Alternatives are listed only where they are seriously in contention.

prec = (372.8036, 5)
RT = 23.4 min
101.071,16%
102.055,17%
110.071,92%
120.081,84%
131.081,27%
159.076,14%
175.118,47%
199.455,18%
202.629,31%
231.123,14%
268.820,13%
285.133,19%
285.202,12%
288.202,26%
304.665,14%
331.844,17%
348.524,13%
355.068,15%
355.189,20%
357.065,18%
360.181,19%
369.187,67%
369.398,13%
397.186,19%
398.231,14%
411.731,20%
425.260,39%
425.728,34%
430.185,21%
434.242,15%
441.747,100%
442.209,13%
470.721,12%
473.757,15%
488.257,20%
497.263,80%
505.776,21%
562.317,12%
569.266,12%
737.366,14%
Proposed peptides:
1. RKHEGELQSVRDHLR (99%)
Modified residues: none
Elemental formula: C77H130N30O24
Calculated mass: 1858.9874 Da
Error: -3.1 ppm
Intensity explained: 62%
Bond coverage: 9 of 14
Protein: Pericentrin (PCNT, O95613)
Residues: 1021-1035
Protein's organism: Homo sapiens
Order taken from the database: R1-K2, H3-G5, V10-D12
Identified fragments:
- 101.071: Imm-Q
- 102.055: Imm-E
- 110.071: Imm-H
- 175.118: y1+
- 202.629: b3-H2O++
- 285.202: b2+
- 288.202: y2+
- 304.665: b5++
- 360.181: b6-H2O++
- 369.187: b6++
- 369.398: p-NH3^5
- 398.231: y6++
- 425.260: y3+
- 425.728: b7++
- 441.747: y7++
- 497.263: y8-NH3++
- 505.776: y8++
- 562.317: y9++
- 737.366: b6+

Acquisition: Sample: Homo sapiens. Sample conditions: strain: HEK293; material: cells; method: SILAC labelling; fraction: 04. Enzyme used for proteolysis: trypsin. The data were collected using HCD fragmentation.